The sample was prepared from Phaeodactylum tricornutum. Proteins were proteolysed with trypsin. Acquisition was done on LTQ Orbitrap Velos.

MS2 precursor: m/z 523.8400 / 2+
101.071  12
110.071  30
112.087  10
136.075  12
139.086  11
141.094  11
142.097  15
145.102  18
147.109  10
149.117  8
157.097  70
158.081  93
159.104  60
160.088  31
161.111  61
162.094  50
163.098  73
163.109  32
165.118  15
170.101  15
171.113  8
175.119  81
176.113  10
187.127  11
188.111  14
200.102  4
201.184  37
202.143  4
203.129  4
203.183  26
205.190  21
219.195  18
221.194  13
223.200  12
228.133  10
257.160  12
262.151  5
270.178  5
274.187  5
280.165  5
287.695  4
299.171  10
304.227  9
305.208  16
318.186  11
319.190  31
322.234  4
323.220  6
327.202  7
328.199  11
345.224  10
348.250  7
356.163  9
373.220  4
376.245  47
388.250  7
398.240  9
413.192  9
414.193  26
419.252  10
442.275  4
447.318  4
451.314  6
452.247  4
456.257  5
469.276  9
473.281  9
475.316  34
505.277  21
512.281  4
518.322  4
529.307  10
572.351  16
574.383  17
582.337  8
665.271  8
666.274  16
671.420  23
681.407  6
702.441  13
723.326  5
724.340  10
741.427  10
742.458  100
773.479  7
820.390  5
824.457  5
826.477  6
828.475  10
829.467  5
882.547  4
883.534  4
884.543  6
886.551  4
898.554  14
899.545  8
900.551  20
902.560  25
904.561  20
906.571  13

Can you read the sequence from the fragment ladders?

Since the precursor at m/z 523.8400 has charge 2+, its neutral mass is 1045.665 Da.

y ladder (C-terminus first), start = water + proton (19.018):
y1 175.119: +156.101 = R
y2 274.187: +99.068 = V
y3 345.224: +71.037 = A
y4 473.281: +128.057 = Q
y5 572.351: +99.070 = V
y6 671.420: +99.069 = V
Intact peptide (MH+) less the final y ion: 375.25 = A with the terminal +304.21

b-ion ladder, read starting at the N-terminus, from a single proton (1.007):
b1 376.245: +375.238 = A with the terminal +304.21
b2 475.316: +99.071 = V
b3 574.383: +99.067 = V
b4 702.441: +128.058 = Q
b5 773.479: +71.038 = A
From the last b ion to the whole peptide (MH+, less water): 255.18 = a gap (could be R + V, in either order)

The matching sequence is (+304.21)-AVVQAVR, which has a calculated mass of 1045.655 Da.

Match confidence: good
Fragment assignments: 101.07 Imm-Q, 112.09 Imm-R-NH3, 175.12 y1, 257.16 y2-NH3, 274.19 y2, 328.20 y3-NH3, 345.22 y3, 348.25 a1, 376.25 b1, 447.32 a2, 456.26 y4-NH3, 473.28 y4, 475.32 b2, 572.35 y5, 574.38 b3, 671.42 y6, 702.44 b4, 773.48 b5